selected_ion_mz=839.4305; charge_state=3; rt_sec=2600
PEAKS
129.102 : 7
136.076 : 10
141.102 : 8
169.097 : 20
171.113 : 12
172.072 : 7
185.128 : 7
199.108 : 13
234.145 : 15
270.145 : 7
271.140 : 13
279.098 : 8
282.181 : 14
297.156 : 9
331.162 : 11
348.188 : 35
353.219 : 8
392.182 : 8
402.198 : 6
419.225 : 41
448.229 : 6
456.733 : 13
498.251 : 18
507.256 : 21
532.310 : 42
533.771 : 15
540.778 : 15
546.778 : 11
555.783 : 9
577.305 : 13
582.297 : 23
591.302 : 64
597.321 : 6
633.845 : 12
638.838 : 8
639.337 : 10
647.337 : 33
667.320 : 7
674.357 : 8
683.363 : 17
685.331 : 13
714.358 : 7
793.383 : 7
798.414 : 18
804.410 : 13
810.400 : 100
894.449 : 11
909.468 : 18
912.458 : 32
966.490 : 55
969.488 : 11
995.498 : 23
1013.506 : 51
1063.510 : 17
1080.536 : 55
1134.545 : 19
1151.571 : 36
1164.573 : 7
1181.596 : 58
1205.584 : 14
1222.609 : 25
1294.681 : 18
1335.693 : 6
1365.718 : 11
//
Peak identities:
m/z 234.145: y2
m/z 348.188: y3
m/z 419.225: y4
m/z 532.310: y5
m/z 647.337: y6
m/z 810.400: y7
m/z 909.468: y8
m/z 966.490: y9
m/z 1080.536: y10
m/z 1151.571: y11
m/z 1222.609: y12
m/z 1335.693: y13
m/z 199.108: b2
m/z 685.331: b6
m/z 798.414: b7
m/z 912.458: b8
m/z 456.733: b8²⁺
m/z 1013.506: b9
m/z 507.256: b9²⁺
m/z 555.783: b10²⁺
m/z 1181.596: b11
m/z 591.302: b11²⁺
m/z 1294.681: b12
m/z 1365.718: b13
m/z 683.363: b13²⁺
m/z 804.410: b16²⁺
m/z 129.102: y1-H2O
m/z 331.162: y3-NH3
m/z 402.198: y4-NH3
m/z 1063.510: y10-NH3
m/z 1134.545: y11-NH3
m/z 1205.584: y12-NH3
m/z 667.320: b6-H2O
m/z 894.449: b8-H2O
m/z 995.498: b9-H2O
m/z 498.251: b9-H2O²⁺
m/z 546.778: b10-H2O²⁺
m/z 1164.573: b11-NH3
m/z 582.297: b11-H2O²⁺
m/z 638.838: b12-H2O²⁺
m/z 639.337: b12-NH3²⁺
m/z 674.357: b13-H2O²⁺
m/z 171.113: a2
m/z 141.102: internal-PA-CO
m/z 169.097: internal-PA
m/z 172.072: internal-NG
m/z 185.128: internal-AL
m/z 270.145: internal-TPA
m/z 271.140: internal-NGV
m/z 279.098: internal-YD
m/z 282.181: internal-PAL
m/z 353.219: internal-PALA
m/z 392.182: internal-YDL
m/z 136.076: Imm-Y
Top candidate: TPTTFHLNTPALAANGVYDLANSK
How sure: 0.99
Chemical formula: C112H174N30O36; Calculated mass: 2515.2707 Da; Precursor mass error: -0.4 ppm; Cleavages seen: 18 of 23; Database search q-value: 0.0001; Measured neutral mass: 2515.270 Da

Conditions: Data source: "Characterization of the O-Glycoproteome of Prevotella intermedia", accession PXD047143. Species sampled: Prevotella intermedia ATCC 25611 = DSM 20706. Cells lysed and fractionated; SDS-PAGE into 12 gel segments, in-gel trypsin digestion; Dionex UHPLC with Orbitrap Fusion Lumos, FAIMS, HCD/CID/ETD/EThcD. Recorded for this sample: strain: ATCC 25611. Proteolysis: trypsin. Measurements were performed with Orbitrap Fusion Lumos as the instrument.